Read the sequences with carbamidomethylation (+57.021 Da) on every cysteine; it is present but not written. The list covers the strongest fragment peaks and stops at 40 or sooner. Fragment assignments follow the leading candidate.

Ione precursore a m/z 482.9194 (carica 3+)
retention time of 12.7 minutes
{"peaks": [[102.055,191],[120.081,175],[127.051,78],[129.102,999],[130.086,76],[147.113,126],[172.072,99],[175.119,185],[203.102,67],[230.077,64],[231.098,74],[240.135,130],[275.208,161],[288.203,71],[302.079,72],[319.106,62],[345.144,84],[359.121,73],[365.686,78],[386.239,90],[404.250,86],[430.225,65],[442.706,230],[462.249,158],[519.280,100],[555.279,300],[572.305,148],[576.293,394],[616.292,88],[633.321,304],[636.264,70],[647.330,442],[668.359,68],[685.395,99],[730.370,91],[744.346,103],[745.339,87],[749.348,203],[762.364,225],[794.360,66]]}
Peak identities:
* 147.113 = y1
* 275.208 = y2
* 404.250 = y3
* 519.280 = y4
* 633.321 = y5
* 762.364 = y6
* 572.305 = b5
* 685.395 = b6
* 129.102 = y1-H2O
* 130.086 = y1-NH3
* 386.239 = y3-H2O
* 616.292 = y5-NH3
* 744.346 = y6-H2O
* 745.339 = y6-NH3
* 555.279 = b5-NH3
* 668.359 = b6-NH3
* 345.144 = internal-TEN
* 359.121 = internal-END
* 102.055 = E immonium
Candidate: KVTENLENDEKK
Reliability: 99%
Modified residues: none
Chemical formula: C60H103N17O24
Share of listed intensity explained: 54%
Bonds covered: 7 of 11
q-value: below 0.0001
Protein match: YWHAB_Q_Z (MEDL_42393, A0A8S3TGS3)
Taxon: Mytilus edulis
Measured neutral mass: 1445.736 Da
Order not fixed by the main ion series: K1-N5

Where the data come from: Taxonomy: Mytilus edulis. Sample details: material: digestive gland mitochondria; extract: phosphoprotein enrichment; treatment: hypoxia-reoxygenation (10 min anoxia, 15 min reoxygenation). Digest: trypsin. Instrument | Q Exactive.